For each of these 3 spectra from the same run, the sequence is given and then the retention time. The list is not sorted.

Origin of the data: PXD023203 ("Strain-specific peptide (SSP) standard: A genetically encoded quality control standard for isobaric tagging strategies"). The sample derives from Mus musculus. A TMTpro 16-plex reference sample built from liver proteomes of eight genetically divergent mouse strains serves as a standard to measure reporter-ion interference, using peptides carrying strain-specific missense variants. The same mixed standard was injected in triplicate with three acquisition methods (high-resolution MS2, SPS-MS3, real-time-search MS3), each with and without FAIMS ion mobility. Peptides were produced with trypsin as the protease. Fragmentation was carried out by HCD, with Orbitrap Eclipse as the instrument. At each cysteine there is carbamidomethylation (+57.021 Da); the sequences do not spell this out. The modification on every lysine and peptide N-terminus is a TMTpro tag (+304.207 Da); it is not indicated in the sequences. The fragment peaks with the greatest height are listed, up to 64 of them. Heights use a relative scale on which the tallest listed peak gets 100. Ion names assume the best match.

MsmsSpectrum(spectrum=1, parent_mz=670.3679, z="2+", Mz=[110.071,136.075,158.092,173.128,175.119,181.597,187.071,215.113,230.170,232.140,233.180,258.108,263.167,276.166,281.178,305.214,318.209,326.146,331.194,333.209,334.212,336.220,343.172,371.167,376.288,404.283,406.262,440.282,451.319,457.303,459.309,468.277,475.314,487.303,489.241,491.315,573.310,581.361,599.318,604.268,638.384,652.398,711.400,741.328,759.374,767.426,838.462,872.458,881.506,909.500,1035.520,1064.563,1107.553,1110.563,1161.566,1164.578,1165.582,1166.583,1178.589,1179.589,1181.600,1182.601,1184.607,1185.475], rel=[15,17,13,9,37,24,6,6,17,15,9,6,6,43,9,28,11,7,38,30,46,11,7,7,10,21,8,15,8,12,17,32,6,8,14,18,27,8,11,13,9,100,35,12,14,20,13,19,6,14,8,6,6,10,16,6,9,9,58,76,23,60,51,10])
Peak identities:
y1 +R 175.119
y2 +G 232.140
y6 573.310
y8 +GE 759.374
y9 +L 872.458
b1 +Y 468.277
b2 +L 581.361
b3 +G 638.384
b4 +E 767.426
b5 +A 838.462
b6 +A 909.500
y1-17 158.092
y2-17 215.113
y3-17 343.172
a1 440.282
a6 881.506
internal-GEA 258.108
imm. Y 136.075
tag ion 305.214
Potential peptides:
1. YLGEAAAQGR | secure
Elution time: 27.5 minutes

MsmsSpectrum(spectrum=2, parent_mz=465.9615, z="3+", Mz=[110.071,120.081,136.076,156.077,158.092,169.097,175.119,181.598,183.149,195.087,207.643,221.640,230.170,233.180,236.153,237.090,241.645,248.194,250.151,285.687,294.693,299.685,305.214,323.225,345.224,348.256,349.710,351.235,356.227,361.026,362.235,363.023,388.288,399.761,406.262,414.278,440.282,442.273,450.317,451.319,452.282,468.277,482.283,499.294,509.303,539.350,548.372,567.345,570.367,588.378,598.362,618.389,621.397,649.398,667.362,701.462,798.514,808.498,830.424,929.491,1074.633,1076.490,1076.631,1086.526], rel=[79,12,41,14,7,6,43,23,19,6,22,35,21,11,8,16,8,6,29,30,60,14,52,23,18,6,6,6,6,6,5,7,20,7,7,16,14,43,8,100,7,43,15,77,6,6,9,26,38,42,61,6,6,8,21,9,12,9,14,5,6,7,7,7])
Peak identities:
y1 +K 451.319
y2 +H 588.378
y2^2+ 294.693
y3 +L 701.462
y3^2+ 351.235
y4 +P 798.514
y4^2+ 399.761
b1 +H 442.273
b1^2+ 221.640
b2 +G 499.294
b2^2+ 250.151
b3 +V 598.362
b3^2+ 299.685
b5 +PL 808.498
a1 414.278
a3 570.367
imm. H 110.071
tag ion 305.214
Potential peptides:
1. HGVPLHK | secure
Elution time: 20.1 minutes

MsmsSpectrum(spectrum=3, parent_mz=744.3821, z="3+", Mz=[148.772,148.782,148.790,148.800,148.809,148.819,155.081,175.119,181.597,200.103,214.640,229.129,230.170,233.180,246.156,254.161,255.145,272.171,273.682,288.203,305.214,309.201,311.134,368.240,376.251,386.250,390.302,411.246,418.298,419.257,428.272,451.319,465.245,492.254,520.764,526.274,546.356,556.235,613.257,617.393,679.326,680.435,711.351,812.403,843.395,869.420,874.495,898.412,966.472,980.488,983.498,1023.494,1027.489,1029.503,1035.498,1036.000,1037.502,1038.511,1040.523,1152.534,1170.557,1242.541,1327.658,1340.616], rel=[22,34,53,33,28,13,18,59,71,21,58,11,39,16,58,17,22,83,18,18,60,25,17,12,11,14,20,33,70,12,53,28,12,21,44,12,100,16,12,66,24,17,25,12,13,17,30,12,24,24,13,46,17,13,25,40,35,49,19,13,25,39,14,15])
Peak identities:
y1 +R 175.119
y2 +P 272.171
y3 +R 428.272
y3^2+ 214.640
y9 983.498
y9^2+ 492.254
y10 +G 1040.523
y10^2+ 520.764
y13^2+ +STE 679.326
y16^2+ +AQE 843.395
b1 +L 418.298
b2 +Q 546.356
b3 +A 617.393
b5 +QE 874.495
b16^2+ 980.488
y2-18 254.161
y2-17 255.145
y3-17 411.246
y4-17 526.274
y6-17 711.351
y7-17 812.403
y8-17 869.420
y9-17 966.472
y10-17 1023.494
y11-17 1152.534
y13-17 1340.616
y17-18^2+ 898.412
a1 390.302
internal-GP 155.081
internal-QA 200.103
internal-PGTGQD 556.235
tag ion 305.214
Potential peptides:
1. LQAQESTEGPGTGQDRPR | secure
Elution time: 16.3 minutes